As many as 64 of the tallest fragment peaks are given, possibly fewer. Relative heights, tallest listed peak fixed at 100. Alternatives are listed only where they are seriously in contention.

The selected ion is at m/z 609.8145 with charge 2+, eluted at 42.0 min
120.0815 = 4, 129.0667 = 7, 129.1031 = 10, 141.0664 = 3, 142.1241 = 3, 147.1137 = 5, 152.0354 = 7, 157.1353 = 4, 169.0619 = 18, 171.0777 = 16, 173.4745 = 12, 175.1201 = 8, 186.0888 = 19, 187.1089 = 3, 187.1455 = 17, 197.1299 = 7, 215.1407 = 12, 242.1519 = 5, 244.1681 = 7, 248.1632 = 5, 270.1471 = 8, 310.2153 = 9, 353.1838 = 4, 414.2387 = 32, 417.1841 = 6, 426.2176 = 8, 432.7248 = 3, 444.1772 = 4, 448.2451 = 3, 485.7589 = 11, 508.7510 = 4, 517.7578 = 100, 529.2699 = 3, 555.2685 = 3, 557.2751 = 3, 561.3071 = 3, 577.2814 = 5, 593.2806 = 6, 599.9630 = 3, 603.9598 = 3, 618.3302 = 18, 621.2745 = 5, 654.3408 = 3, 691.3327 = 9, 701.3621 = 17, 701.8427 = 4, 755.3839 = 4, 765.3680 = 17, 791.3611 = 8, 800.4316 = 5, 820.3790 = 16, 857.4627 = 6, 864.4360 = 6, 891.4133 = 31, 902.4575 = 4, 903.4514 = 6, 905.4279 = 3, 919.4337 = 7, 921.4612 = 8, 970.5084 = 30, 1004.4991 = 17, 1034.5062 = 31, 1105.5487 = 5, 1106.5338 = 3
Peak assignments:
m/z 147.1137: y(1)
m/z 248.1632: y(2)
m/z 448.2451: y(4)
m/z 691.3327: y(6)
m/z 820.3790: y(7)
m/z 891.4133: y(8)
m/z 1004.4991: y(9)
m/z 1105.5487: y(10)
m/z 215.1407: b(2)
m/z 129.1031: y(1)-H2O
m/z 197.1299: b(2)-H2O
m/z 310.2153: b(3)-H2O
m/z 187.1455: a(2)
m/z 444.1772: internal AENE
Assignment: LTLAENEAETK
Assignment confidence: very high, 99%
Modified residues: none | Explained intensity: 23% | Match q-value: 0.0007 | Precursor neutral mass: 1217.614 Da | Order not fixed by the main ion series: N6-E7, A8-E9

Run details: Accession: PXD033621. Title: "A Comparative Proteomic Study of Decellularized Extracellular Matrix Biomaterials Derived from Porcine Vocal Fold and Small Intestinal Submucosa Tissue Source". Source species: Sus scrofa. The study compares the proteomes of decellularized extracellular matrix (dECM) biomaterials from two porcine tissue sources. Native vocal fold tissue, vocal fold dECM, and a commercial small intestinal submucosa dECM were each analysed in six runs. Experimental condition: material: small intestinal submucosa; treatment: decellularized (commercial). The digesting enzyme was trypsin. The experiment used Orbitrap Fusion as its mass spectrometer.